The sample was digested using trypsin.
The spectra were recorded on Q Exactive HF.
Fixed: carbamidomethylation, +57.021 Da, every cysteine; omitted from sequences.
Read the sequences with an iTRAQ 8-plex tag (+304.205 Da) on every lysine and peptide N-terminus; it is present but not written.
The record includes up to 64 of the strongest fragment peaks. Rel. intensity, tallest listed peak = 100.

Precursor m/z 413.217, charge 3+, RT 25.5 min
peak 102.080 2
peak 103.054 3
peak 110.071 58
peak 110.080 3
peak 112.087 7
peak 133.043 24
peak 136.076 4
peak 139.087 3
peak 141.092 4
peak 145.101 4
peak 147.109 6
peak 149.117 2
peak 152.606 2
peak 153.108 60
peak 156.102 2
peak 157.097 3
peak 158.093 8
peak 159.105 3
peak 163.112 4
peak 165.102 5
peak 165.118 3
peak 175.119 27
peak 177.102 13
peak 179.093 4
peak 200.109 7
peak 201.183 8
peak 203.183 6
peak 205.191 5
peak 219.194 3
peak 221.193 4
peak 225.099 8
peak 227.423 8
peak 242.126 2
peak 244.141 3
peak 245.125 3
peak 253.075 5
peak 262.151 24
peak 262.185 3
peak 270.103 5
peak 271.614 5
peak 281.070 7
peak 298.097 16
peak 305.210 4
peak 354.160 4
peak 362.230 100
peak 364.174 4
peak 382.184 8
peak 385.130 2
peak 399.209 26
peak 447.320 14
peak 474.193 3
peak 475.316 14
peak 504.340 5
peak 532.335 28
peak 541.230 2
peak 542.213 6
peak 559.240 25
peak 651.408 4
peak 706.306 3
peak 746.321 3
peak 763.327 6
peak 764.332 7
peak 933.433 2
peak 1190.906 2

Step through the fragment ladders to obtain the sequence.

Precursor: m/z 413.217; charge: 3+; neutral mass: 1236.629 Da.

y-ion series, C-terminus onward, starting at 19.018 (water plus a proton):
y1 175.119: +156.101 = R
y2 262.151: +87.032 = S
y3 399.209: +137.058 = H
y4 559.240: +160.031 = C(+57.02)
y5 706.306: +147.066 = F
y6 763.327: +57.021 = G
From the last y ion to the intact peptide (MH+): 474.31 = a gap, perhaps A + V, or G + L/I, after taking off the terminal +304.21

The b ladder begins at 1.007 (a proton) and is read from the N-terminus:
b1 362.230: +361.223 = G with the terminal +304.21
b2 475.316: +113.086 = L/I
b3 532.335: +57.019 = G

Spectrum assigned to GLGFCHSR (calc. 1236.634 Da). The steps do not tell L from I, so the letters chosen there are not shown by the ladders.

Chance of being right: 0.99
Peaks accounted for: 362.230 is b1; 110.071 is imm(H); 532.335 is b3; 175.119 is y1; 399.209 is y3; 559.240 is y4; 262.151 is y2; 133.043 is imm(C(cam)); 298.097 is int. CH; 447.320 is a2; 475.316 is b2; 382.184 is y3-17; 225.099 is int. HS; 158.093 is y1-17; 200.109 is y3^2+; 112.087 is imm(R-17); 763.327 is y6; 542.213 is y4-17; 270.103 is int. CH-28; 271.614 is y4-17^2+; 504.340 is a3; 305.210 is cleaved tag; 706.306 is y5; 245.125 is y2-17; 244.141 is y2-18; 541.230 is y4-18; 385.130 is int. CHS